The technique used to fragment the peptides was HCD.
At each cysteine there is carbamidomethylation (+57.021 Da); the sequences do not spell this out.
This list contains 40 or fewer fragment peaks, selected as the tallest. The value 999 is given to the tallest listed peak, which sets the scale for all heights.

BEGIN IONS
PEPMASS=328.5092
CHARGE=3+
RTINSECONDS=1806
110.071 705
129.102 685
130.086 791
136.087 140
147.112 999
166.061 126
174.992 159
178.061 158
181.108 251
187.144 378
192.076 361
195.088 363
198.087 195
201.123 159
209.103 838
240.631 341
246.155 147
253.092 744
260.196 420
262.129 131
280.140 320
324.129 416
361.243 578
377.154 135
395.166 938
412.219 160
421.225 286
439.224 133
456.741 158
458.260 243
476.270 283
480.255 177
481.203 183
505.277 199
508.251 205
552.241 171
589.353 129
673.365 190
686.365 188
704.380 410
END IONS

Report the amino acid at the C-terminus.
Lysine (K)

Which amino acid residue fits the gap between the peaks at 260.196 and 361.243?
The step is 101.047; threonine (T) has residue mass 101.048 and matches it.

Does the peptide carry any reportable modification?
No, nothing to report.

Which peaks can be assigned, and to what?
147.112 -> y1+ +K, 260.196 -> y2+ +L, 361.243 -> y3+ +T, 476.270 -> y4+ +D, 589.353 -> y5+ +L, 704.380 -> y6+ +D, 421.225 -> y7++ +H, 456.741 -> y8++ +A, 280.140 -> b3+ +AAH, 395.166 -> b4+ +D, 198.087 -> b4++, 508.251 -> b5+ +L, 129.102 -> y1-H2O+, 130.086 -> y1-NH3+, 458.260 -> y4-H2O+, 686.365 -> y6-H2O+, 412.219 -> y7-H2O++, 262.129 -> b3-H2O+, 377.154 -> b4-H2O+, 480.255 -> a5+, 181.108 -> internal AH-CO, 209.103 -> internal AH, 253.092 -> internal HD, 324.129 -> internal AHD, 481.203 -> internal HDLD, 110.071 -> imm H

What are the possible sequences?
AAHDLDTLK, 99%

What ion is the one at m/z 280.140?
The peak at m/z 280.140 is b3+: the first 3 residues (AAH), charge 1+.

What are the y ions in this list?
y1, y2, y3, y4, y5, y6, y7 and y8.

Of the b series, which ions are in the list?
b3, b4 and b5.

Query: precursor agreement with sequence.
The error is -2.6 ppm, given a calculated m/z of 328.5101.